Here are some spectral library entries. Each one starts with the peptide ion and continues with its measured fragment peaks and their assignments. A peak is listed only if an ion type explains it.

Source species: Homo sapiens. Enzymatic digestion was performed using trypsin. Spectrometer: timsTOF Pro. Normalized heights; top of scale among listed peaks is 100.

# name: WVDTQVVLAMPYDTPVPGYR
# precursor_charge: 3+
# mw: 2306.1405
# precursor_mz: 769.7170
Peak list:
(258.161, 20) "a2"
(329.184, 10) "internal TQV"
(395.214, 8) "y7^2"
(440.287, 11) "internal QVVL"
(475.231, 11) "y4-NH3"
(492.260, 35) "y4"
(573.786, 14) "y10-H2O^2"
(582.789, 63) "y10^2"
(583.289, 68) "y10^2 13C"
(630.287, 19) "b5"
(688.379, 100) "y6"
(729.352, 41) "b6"
(731.369, 19) "y13-H2O^2"
(789.430, 28) "y7"
(811.405, 8) "b7-NH3"
(828.421, 41) "b7"
(886.440, 11) "y8-H2O"
(904.447, 20) "y8"
(941.505, 15) "b8"
(1012.542, 43) "b9"
(1143.590, 12) "b10"
(1164.568, 50) "y10"
(1165.565, 55) "y10 13C"
Assignment confidence: 99%

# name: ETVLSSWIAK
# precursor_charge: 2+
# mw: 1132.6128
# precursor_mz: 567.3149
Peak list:
(213.089, 3) "b2-H2O"
(312.157, 11) "b3-H2O"
(330.167, 7) "b3"
(331.236, 9) "y3"
(425.239, 8) "b4-H2O"
(474.233, 18) "internal LSSW"
(500.286, 3) "y4-NH3"
(512.270, 5) "b5-H2O"
(517.318, 12) "y4"
(587.319, 7) "y5-NH3"
(604.349, 29) "y5"
(673.358, 3) "y6-H2O"
(691.379, 100) "y6"
(787.445, 5) "y7-NH3"
(804.461, 66) "y7"
(903.530, 43) "y8"
(1004.565, 3) "y9"
Assignment confidence: 99%

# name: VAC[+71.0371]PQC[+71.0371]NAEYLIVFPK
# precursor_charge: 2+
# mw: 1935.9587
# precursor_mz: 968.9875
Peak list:
(317.164, 30) "a3"
(345.153, 31) "b3"
(391.230, 68) "y3"
(490.305, 50) "y4"
(570.280, 30) "b5"
(603.390, 31) "y5"
(787.909, 36) "y13-H2O^2"
(796.919, 100) "y13^2"
(879.538, 17) "y7"
(883.940, 20) "y14^2"
(1008.566, 22) "y8"
(1204.491, 19) "b10-NH3"
(1334.564, 11) "b11"
(1367.677, 23) "y11"
(1478.713, 28) "y12-NH3"
(1575.759, 23) "y13-NH3"
(1592.806, 41) "y13"
Assignment confidence: 99%

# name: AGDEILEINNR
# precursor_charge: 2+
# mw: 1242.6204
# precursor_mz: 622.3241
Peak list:
(358.161, 7) "internal DEI"
(373.136, 29) "b4"
(403.205, 15) "y3"
(415.181, 5) "internal GDEI"
(516.288, 34) "y4"
(627.320, 6) "y5-H2O"
(645.333, 62) "y5"
(758.413, 100) "y6"
(871.501, 36) "y7"
(1097.571, 12) "y9-H2O"
Assignment confidence: 99%

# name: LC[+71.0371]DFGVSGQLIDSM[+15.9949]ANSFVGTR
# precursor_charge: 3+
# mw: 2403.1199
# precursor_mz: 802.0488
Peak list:
(273.118, 13) "internal SGQ"
(333.187, 40) "y3"
(350.104, 8) "internal DSM[+15.9949]"
(355.231, 8) "internal QLI"
(432.254, 28) "y4"
(543.258, 12) "y10^2"
(550.236, 17) "b4"
(579.325, 45) "y5"
(592.260, 11) "y11-NH3^2"
(600.768, 10) "y11^2"
(607.261, 18) "b5"
(657.311, 45) "y12^2"
(666.357, 61) "y6"
(678.330, 40) "a6"
(706.323, 100) "b6"
(713.852, 11) "y13^2"
(780.401, 90) "y7"
(793.355, 19) "b7"
(796.039, 10) "precursor-H2O^3"
(849.912, 9) "y16^2"
(850.374, 30) "b8"
(851.433, 77) "y8"
(960.421, 9) "b9-H2O"
(978.434, 49) "b9"
(998.468, 35) "y9"
(1073.520, 10) "b10-H2O"
(1085.505, 24) "y10"
(1091.516, 43) "b10"
(1182.523, 21) "y11-H2O"
(1186.601, 9) "b11-H2O"
(1200.529, 80) "y11"
(1204.598, 19) "b11"
(1296.603, 16) "y12-NH3"
(1313.617, 32) "y12"
Assignment confidence: 99%